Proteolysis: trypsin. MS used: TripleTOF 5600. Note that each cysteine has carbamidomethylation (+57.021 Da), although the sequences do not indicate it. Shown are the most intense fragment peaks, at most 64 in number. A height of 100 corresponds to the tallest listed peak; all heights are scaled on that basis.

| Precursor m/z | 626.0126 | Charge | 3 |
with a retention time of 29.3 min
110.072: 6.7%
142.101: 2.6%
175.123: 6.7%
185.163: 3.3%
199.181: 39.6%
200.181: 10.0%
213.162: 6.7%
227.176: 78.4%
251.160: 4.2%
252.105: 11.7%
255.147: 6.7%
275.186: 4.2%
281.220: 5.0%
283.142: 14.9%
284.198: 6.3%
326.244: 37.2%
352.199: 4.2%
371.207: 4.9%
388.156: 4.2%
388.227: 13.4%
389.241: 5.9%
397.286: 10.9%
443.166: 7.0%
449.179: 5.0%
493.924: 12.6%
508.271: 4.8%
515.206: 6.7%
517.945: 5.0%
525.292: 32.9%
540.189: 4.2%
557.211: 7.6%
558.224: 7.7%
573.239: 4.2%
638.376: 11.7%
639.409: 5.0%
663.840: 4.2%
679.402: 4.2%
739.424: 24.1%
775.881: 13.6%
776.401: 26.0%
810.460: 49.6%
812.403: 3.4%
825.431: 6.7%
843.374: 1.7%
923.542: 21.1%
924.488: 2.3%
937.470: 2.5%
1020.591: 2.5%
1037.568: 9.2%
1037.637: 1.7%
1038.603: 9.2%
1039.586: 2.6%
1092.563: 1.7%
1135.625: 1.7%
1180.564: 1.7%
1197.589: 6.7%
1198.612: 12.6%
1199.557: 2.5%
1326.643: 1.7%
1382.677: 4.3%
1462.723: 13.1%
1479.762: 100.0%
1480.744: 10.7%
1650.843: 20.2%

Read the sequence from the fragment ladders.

The precursor's neutral mass is 1875.016 Da, given m/z 626.0126 and charge 3+.

y series (read from the C-terminus; start 19.018, water plus a proton):
y(n) 388.227: +369.209 = a gap (residues unknown)
y(n) 525.292: +137.065 = H
y(n) 638.376: +113.084 = L/I
y(n) 739.424: +101.048 = T
y(n) 810.460: +71.036 = A
y(n) 923.542: +113.082 = L/I
y(n) 1037.568: +114.026 = N
y(n) 1382.677: +345.109 = a gap (residues unknown)
Spacing between the final y ion and MH+: 493.35 = a gap (residues unknown)

Stepping through the b ions from the N-terminus, beginning from a proton (1.007):
b2 227.176: +226.169 = perhaps L/I + L/I
b3 326.244: +99.068 = V
b4 397.286: +71.042 = A
b(n) 679.402: +282.116 = a gap (residues unknown)

Across the two ladders, b 397.286 to the complement of y 1382.677: 97.07 = P
Across the two ladders, b 679.402 to the complement of y 1382.677: 185.05 = a gap (residues unknown)
Across the two ladders, b 679.402 to the complement of y 1037.568: 160.06 = C(+57.02)

Putting the steps together: {226.169}VAP{185.05}CNLATLH{369.209}. This is not a full sequence. Read L as L or I.

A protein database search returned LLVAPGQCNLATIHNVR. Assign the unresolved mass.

The gap of 226.169 is LL, calculated 226.168.
The gap of 185.05 is GQ, calculated 185.080.
The gap of 369.209 is NVR, calculated 369.212.
Its calculated mass is 1875.015 Da, and the precursor gives 1875.016.

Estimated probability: 99%
Ion assignments: 110.072 is imm. H, 199.181 is a2, 227.176 is b2, 283.142 is int. PGQ, 284.198 is int. LVA, 326.244 is b3, 352.199 is int. TIH, 371.207 is y3-NH3, 388.227 is y3, 397.286 is b4, 508.271 is y4-NH3, 525.292 is y4, 557.211 is int. PGQCN, 638.376 is y5, 679.402 is b7, 739.424 is y6, 775.881 is y14^2, 810.460 is y7, 825.431 is y15^2, 923.542 is y8, 1037.568 is y9, 1382.677 is y12, 1462.723 is y13-NH3, 1479.762 is y13